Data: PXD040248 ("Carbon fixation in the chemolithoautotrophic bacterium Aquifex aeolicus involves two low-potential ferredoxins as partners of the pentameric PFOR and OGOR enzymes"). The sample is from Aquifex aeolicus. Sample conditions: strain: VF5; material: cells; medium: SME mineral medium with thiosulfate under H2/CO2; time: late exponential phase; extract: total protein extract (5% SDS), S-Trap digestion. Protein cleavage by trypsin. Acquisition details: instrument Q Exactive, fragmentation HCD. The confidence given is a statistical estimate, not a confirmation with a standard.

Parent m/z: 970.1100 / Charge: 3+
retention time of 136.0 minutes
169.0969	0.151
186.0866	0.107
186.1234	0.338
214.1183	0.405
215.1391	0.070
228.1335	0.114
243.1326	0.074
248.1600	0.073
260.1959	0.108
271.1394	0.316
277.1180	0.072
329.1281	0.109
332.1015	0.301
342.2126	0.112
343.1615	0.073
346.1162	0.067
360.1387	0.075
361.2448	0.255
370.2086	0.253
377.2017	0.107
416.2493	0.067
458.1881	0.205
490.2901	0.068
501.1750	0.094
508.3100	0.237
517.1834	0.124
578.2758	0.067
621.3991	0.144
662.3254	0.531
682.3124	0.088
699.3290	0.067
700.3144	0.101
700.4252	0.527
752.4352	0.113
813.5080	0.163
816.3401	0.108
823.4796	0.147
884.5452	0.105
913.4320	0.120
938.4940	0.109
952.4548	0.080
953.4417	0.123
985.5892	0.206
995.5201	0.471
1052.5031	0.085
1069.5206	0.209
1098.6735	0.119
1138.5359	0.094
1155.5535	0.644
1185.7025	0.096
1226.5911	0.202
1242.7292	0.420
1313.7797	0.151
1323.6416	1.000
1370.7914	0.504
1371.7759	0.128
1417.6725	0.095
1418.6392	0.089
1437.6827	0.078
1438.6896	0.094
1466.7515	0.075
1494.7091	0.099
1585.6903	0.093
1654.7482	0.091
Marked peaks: 260.20 (y2), 361.24 (y3), 508.31 (y4), 621.40 (y5), 752.44 (y6), 823.48 (y7), 938.49 (y8), 995.52 (y9), 1155.55 (y10), 578.28 (y10^2), 1226.59 (y11), 1323.64 (y12), 662.33 (y12^2), 1437.68 (y13), 1494.71 (y14), 1654.75 (y15), 214.12 (b2), 271.14 (b3), 370.21 (b4), 913.43 (b9), 1069.52 (b11), 1585.69 (b16), 1138.54 (y10-17), 1052.50 (b11-17), 186.12 (a2), 342.21 (a4), 169.10 (int. PA), 186.09 (int. GQ), 215.14 (int. TI), 243.13 (int. LE), 329.13 (int. PAC[Carbamidomethyl]), 332.10 (int. C[Carbamidomethyl]GN), 343.16 (int. AN[Deamidated]GV), 346.12 (int. GQC[Carbamidomethyl]), 501.18 (int. PAC[Carbamidomethyl]GD), 1438.69 (y13 13C)
Interpretation: NVGVLEDAN[Deamidated]GVGQC[Carbamidomethyl]GNPAC[Carbamidomethyl]GDAMLFTIK [0.95]
Modified residues: deamidation on N9, carbamidomethylation on C14 and carbamidomethylation on C19; Formula: C121H194N34O43S3; Intensity explained: 64%; Cleavages seen: 19 of 27; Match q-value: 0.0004; Taxon: Aquifex aeolicus; Precursor neutral mass: 2907.308 Da; Stretches of unproven order: N1-V2, L5-N9, G10-V11, G12-Q13, I27-K28